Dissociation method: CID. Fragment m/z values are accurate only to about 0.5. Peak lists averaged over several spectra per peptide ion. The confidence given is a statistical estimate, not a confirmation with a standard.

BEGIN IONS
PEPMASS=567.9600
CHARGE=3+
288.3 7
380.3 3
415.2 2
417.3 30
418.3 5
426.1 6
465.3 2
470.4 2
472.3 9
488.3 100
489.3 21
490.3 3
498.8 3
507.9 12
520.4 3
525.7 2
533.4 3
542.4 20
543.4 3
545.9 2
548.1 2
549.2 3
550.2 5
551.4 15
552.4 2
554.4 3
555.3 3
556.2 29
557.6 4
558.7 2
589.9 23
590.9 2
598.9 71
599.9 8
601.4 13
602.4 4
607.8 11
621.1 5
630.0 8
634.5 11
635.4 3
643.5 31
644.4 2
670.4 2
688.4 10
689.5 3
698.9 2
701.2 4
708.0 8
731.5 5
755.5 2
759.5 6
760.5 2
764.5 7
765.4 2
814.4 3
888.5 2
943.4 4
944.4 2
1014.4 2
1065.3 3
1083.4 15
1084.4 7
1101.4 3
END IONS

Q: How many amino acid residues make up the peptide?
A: Residue count: 15.

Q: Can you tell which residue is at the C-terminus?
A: Arginine, i.e. R.

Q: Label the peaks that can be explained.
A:
- y2, 288.3
- y3, 417.3
- y4, 488.3
- y5, 601.4
- y6, 688.4
- y7, 759.5
- y7++, 380.3
- y8, 888.5
- y11++, 630.0
- b7, 814.4
- b8, 943.4
- b8++, 472.3
- b9++, 507.9
- b10++, 551.4
- b11++, 607.8
- b12++, 643.5
- b13++, 708.0
- b14++, 764.5
- b9-H2O++, 498.8
- b10-H2O++, 542.4
- b11-H2O++, 598.9
- b12-H2O++, 634.5
- b13-H2O++, 698.9
- y3 iso1, 418.3
- y4 iso1, 489.3
- y5 iso1, 602.4
- y6 iso1, 689.5
- y7 iso1, 760.5
- b8 iso1, 944.4

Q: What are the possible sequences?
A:
#1 ESQVQELEASLAELR | 99%

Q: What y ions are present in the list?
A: y2, y3, y4, y5, y6, y7, y8 and y11.